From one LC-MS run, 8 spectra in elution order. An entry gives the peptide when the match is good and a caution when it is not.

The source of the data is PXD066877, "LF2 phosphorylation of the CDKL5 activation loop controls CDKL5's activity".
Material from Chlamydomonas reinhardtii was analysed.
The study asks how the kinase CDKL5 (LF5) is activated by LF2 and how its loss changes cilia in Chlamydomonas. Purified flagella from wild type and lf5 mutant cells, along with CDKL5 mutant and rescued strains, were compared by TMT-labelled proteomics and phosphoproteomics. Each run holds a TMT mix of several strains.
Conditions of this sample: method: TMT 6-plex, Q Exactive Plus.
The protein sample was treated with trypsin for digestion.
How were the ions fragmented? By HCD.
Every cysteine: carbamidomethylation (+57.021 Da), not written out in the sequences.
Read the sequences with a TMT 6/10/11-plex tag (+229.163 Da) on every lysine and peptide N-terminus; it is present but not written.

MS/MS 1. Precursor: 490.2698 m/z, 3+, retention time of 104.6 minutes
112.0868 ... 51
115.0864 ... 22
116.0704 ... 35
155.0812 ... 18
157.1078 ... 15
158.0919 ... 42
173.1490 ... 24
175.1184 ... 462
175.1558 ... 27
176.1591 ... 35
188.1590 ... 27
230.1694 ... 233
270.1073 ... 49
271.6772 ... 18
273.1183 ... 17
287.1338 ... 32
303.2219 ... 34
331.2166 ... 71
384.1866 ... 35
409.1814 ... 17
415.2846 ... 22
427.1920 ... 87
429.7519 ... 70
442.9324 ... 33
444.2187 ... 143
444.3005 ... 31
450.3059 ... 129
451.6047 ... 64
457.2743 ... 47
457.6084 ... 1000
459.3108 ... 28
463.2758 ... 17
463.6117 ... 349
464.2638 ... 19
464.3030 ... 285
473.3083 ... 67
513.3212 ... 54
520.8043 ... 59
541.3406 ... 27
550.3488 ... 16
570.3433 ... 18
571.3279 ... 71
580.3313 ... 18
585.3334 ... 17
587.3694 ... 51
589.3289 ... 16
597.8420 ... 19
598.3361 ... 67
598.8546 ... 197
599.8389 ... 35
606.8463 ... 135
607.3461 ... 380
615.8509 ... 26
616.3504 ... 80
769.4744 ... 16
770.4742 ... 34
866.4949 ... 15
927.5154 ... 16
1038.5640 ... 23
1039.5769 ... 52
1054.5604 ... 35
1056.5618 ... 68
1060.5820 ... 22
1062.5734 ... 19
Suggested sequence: TLS(+79.97)GKPGDR (0.99)
Labelled peaks:
mz,ion
457.6084,precursor-98(3+)
175.1184,y1
464.3030,b5-98(2+)
230.1694,cleaved tag
598.8546,b8-98(2+)
444.2187,y4
427.1920,y4-17
331.2166,b1
429.7519,y6(2+)
520.8043,y8-98(2+)
513.3212,b3-98
112.0868,immonium R-17
270.1073,int(PGD)
158.0919,y1-17
303.2219,a1
444.3005,b2
541.3406,b7-98(2+)
415.2846,int(GK)
464.2638,y7-98(2+)
570.3433,b4-98
155.0812,int(PG)
273.1183,y2-17
927.5154,y7-98
157.1078,y1-18

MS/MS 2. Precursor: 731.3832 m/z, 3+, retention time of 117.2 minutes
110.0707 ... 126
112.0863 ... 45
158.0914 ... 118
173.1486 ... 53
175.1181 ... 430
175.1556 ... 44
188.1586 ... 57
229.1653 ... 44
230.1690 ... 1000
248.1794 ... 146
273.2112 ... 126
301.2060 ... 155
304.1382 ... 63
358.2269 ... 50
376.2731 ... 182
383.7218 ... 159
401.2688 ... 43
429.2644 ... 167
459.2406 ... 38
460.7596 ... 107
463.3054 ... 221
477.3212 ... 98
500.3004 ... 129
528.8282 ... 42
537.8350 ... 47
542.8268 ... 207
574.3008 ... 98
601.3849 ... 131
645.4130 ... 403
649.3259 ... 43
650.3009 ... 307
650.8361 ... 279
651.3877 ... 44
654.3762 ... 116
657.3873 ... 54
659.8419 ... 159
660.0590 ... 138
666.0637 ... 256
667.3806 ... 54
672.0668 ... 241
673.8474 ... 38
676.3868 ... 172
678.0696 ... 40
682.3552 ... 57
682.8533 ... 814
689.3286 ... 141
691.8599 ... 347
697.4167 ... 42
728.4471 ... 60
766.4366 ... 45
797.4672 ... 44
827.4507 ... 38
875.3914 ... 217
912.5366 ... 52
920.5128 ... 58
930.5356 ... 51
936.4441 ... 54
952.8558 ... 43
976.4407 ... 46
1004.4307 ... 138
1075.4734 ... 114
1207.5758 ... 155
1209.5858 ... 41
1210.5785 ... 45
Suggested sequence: AGAAGTS(+79.97)KPST(+79.97)PATK (0.50); alternatively AGAAGT(+79.97)SKPST(+79.97)PATK (0.35); alternatively AGAAGTS(+79.97)KPS(+79.97)TPATK (0.05); alternatively AGAAGT(+79.97)SKPS(+79.97)TPATK (0.05)
The peaks do not settle the modification site.
Labelled peaks for the leading candidate:
mz,ion
230.1690,cleaved tag
645.4130,y4
542.8268,b8-98(2+)
376.2731,y1
429.2644,b3
301.2060,b1
500.3004,b4
273.2112,a1
477.3212,y2
728.4471,y5-98
912.5366,y7-98
358.2269,b2
401.2688,a3

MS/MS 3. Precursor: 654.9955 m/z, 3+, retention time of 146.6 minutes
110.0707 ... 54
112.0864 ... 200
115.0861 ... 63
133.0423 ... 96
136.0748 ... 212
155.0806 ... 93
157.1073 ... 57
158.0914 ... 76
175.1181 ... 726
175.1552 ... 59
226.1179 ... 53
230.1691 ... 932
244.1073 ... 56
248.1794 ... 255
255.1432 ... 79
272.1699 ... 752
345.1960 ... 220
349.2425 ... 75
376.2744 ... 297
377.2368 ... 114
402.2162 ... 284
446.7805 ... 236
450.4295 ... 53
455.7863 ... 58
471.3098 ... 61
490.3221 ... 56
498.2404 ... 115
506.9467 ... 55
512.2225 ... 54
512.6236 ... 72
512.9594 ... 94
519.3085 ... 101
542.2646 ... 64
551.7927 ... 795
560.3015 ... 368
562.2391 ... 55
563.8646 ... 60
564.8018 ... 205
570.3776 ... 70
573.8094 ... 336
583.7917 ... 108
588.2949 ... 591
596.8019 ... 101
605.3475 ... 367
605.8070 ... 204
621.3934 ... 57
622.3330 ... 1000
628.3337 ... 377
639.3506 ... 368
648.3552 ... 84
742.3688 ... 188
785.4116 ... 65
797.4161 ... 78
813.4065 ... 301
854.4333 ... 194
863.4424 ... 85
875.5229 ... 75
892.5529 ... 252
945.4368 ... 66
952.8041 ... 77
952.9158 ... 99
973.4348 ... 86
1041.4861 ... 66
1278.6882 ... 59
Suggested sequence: DGWPGACPPKS(+79.97)PR (0.95)
Labelled peaks:
mz,ion
622.3330,precursor-98(3+)
230.1691,cleaved tag
272.1699,y2
175.1181,y1
588.2949,b3
639.3506,y10-98(2+)
560.3015,a3
813.4065,b6
402.2162,b2
892.5529,y6-98
446.7805,y6-98(2+)
345.1960,b1
112.0864,immonium R-17
742.3688,b5
133.0423,immonium C(cam)
155.0806,int(PG)
973.4348,b7
255.1432,y2-17
797.4161,b11-98(2+)
158.0914,y1-17
945.4368,a7
785.4116,a6
157.1073,y1-18
244.1073,int(GW)
226.1179,int(PGA)

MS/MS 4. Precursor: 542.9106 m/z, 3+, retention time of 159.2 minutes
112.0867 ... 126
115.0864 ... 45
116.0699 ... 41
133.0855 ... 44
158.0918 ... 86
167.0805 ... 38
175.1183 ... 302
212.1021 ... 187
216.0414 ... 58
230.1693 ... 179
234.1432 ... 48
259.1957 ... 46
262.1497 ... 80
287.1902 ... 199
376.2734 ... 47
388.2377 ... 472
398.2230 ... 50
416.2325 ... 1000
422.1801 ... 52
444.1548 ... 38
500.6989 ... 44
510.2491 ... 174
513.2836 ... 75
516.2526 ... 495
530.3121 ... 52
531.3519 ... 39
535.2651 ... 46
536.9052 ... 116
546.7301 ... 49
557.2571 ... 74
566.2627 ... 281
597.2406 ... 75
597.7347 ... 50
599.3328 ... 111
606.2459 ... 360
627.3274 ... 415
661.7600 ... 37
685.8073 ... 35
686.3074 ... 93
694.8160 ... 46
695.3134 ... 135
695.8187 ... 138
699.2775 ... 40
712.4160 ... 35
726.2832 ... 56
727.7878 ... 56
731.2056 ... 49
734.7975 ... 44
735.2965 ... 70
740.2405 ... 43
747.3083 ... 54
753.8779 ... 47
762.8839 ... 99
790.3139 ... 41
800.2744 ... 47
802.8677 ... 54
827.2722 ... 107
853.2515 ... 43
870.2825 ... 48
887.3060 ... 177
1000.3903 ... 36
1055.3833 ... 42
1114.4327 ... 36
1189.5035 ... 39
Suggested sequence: unidentified

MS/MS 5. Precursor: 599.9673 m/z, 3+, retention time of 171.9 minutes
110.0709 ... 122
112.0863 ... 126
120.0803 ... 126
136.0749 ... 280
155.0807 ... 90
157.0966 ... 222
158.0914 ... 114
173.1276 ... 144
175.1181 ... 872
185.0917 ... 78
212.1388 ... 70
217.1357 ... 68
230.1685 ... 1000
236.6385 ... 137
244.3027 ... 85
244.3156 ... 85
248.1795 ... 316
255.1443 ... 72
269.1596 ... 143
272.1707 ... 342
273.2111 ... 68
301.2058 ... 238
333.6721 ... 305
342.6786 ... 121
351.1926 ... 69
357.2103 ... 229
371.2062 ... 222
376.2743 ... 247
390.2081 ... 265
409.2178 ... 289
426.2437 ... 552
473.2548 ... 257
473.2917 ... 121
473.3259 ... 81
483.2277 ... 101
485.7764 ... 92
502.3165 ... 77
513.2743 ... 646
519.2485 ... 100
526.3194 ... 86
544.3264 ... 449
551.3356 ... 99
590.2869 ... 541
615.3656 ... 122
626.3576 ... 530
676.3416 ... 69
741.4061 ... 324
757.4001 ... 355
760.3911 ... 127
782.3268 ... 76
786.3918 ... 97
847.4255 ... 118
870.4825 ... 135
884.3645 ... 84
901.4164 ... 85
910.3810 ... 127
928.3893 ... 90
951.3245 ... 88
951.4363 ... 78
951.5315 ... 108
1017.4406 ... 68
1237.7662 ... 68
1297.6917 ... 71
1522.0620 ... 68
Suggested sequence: SSS(+79.97)QTQLMLSPPGR (0.35); alternatively SS(+79.97)SQTQLMLSPPGR (0.35); alternatively S(+79.97)SSQTQLMLSPPGR (0.15)
The peaks do not settle the modification site.
Labelled peaks for the leading candidate:
mz,ion
230.1685,cleaved tag
175.1181,y1
513.2743,y5
426.2437,y4
626.3576,y6
757.4001,y7
409.2178,y4-17
473.2548,b3-98
870.4825,y8
910.3810,b6-18
112.0863,immonium R-17
158.0914,y1-17
928.3893,b6
782.3268,b5-18

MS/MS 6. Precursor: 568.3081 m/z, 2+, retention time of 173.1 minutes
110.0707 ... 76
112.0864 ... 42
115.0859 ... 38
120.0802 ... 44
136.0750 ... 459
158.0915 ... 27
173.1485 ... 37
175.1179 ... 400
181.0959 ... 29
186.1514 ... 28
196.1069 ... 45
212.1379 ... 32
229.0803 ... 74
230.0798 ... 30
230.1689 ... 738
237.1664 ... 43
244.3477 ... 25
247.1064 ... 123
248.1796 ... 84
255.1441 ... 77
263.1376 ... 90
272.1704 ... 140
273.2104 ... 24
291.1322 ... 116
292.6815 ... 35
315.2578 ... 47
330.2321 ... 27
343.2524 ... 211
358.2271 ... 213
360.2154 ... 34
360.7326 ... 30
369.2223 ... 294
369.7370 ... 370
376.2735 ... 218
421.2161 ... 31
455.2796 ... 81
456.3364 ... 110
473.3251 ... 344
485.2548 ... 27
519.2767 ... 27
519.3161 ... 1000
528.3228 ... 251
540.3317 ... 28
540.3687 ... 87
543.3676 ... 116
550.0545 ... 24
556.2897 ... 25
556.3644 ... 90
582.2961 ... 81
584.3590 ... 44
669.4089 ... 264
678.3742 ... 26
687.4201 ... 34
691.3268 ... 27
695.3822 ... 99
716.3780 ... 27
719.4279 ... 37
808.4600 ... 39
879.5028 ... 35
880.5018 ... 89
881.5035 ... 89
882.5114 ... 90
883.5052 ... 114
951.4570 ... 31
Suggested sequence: LLSGS(+79.97)PPR (0.98)
Labelled peaks:
mz,ion
519.3161,precursor-98(2+)
230.1689,cleaved tag
175.1179,y1
369.2223,y3
669.4089,b5-98
343.2524,b1
272.1704,y2
543.3676,b3
456.3364,b2
695.3822,y7-98
582.2961,y6-98
255.1441,y2-17
315.2578,a1
112.0864,immonium R-17
158.0915,y1-17

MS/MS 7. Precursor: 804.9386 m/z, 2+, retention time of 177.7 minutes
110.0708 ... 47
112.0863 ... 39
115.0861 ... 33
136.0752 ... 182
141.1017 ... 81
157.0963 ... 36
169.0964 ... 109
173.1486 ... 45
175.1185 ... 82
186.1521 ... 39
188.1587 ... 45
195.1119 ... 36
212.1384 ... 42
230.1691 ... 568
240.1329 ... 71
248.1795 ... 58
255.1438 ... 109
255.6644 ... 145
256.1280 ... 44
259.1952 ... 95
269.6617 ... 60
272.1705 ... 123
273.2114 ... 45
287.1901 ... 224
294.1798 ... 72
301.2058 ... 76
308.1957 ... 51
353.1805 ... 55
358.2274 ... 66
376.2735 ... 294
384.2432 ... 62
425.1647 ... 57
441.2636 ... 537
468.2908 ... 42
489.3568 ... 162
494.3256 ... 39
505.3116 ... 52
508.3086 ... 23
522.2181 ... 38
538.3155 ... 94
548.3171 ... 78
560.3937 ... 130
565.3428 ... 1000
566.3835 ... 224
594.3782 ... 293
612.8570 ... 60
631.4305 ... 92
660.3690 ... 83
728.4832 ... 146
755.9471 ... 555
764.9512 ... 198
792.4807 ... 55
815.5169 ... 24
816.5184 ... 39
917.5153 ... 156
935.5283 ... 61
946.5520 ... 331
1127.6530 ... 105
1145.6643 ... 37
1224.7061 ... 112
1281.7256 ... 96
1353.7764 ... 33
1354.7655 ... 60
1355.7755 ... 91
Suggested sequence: GPPLPTAT(+79.97)PPVPR (0.95)
Labelled peaks:
mz,ion
565.3428,y5
230.1691,cleaved tag
755.9471,precursor-98(2+)
946.5520,b8-98
594.3782,b4
566.3835,a4
287.1901,b1
917.5153,y9-98
272.1705,y2
1224.7061,y12-98
255.1438,y2-17
1127.6530,y11-98
259.1952,a1
175.1185,y1
548.3171,y5-17
294.1798,int(PPV)
384.2432,b2
612.8570,y12-98(2+)
792.4807,b6
308.1957,int(PPL)
468.2908,y4
112.0863,immonium R-17
195.1119,int(PP)

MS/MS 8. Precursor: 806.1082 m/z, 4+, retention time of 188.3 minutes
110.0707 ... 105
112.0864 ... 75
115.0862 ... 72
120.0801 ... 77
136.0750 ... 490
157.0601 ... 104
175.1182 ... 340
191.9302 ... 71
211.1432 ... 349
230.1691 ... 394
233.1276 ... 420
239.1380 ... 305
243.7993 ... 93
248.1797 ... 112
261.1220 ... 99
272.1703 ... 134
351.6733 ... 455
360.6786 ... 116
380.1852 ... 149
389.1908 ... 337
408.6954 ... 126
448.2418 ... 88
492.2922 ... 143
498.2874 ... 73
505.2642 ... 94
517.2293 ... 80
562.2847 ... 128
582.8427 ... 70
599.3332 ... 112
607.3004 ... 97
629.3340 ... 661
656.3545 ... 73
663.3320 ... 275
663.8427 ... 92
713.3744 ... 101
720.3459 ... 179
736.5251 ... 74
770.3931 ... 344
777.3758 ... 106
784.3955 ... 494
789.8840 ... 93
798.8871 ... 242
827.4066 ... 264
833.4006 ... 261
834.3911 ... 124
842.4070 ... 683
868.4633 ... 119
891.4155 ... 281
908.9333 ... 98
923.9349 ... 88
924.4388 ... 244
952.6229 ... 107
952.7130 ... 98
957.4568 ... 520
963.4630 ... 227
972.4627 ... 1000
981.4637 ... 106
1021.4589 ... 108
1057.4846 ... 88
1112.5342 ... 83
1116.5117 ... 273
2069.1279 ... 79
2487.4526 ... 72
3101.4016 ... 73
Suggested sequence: M(+15.99)AGGTGGGGSSDPYSGGSS(+79.97)LRGTDYEAFVR (0.60); alternatively M(+15.99)AGGTGGGGSSDPYSGGS(+79.97)SLRGTDYEAFVR (0.35)
The peaks do not settle the modification site.
Labelled peaks for the leading candidate:
mz,ion
972.4627,y18-98(2+)
842.4070,y16-98(2+)
784.3955,y6
136.0750,immonium Y
233.1276,int(PY-28)
230.1691,cleaved tag
770.3931,b8-64
175.1182,y1
891.4155,b9
663.3320,b5
1116.5117,b12-64
798.8871,y15-98(2+)
720.3459,b6
492.2922,y4
562.2847,b4
834.3911,b8
599.3332,b5-64
1021.4589,y18(2+)
777.3758,b7
713.3744,b7-64
261.1220,int(PY)
607.3004,y10(2+)
505.2642,b3
663.8427,y11(2+)
1057.4846,y9
923.9349,y17-98(2+)
448.2418,b2
120.0801,immonium F
112.0864,immonium R-17
498.2874,b4-64
656.3545,b6-64